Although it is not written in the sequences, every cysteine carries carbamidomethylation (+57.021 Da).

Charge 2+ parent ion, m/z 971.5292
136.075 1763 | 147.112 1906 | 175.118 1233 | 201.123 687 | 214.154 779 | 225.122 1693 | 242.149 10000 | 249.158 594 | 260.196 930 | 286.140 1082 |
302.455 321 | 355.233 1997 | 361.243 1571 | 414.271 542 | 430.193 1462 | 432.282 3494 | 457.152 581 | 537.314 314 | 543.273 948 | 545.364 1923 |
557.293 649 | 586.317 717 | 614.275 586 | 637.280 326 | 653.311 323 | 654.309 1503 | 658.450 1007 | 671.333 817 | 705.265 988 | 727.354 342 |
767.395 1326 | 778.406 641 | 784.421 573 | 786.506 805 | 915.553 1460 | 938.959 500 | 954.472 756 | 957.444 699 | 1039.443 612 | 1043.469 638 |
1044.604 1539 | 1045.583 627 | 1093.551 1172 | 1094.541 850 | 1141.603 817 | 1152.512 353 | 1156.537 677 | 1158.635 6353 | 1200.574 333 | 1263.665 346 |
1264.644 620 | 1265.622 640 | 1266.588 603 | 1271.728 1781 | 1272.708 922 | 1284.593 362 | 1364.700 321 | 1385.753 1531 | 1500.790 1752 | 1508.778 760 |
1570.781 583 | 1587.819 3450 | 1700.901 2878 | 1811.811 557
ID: LQLSDNINEEQLIATIK 99%
PTMs: none; Elemental formula: C84H144N22O30; Matched intensity: 73%; Bonds covered: 15 of 16; Neutral mass: 1941.044 Da; Order not fixed by the main ion series: L1-Q2
Peak assignments:
ion	m/z
b2+	242.149
y10+	1158.635
y4+	432.282
y14+	1587.819
y15+	1700.901
b3+	355.233
y5+	545.364
y1+	147.112
y11+	1271.728
y13+	1500.790
b2-NH3+	225.122
y3+	361.243
y9+	1044.604
y12+	1385.753
b6-NH3+	654.309
internal LSDN	430.193
y8+	915.553
b7-NH3+	767.395
y6+	658.450
y2+	260.196
b6+	671.333
y10-NH3+	1141.603
y7+	786.506
a2+	214.154
internal LS	201.123
b10+	1156.537
b5+	557.293
b11-H2O+	1266.588
y14-NH3+	1570.781
b7+	784.421
y4-H2O+	414.271
b11+	1284.593

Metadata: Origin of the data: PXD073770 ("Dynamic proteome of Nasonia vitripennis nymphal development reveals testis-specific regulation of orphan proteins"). Species: Nasonia vitripennis. The protein sample was treated with trypsin for digestion. Acquisition instrument: Q Exactive HF.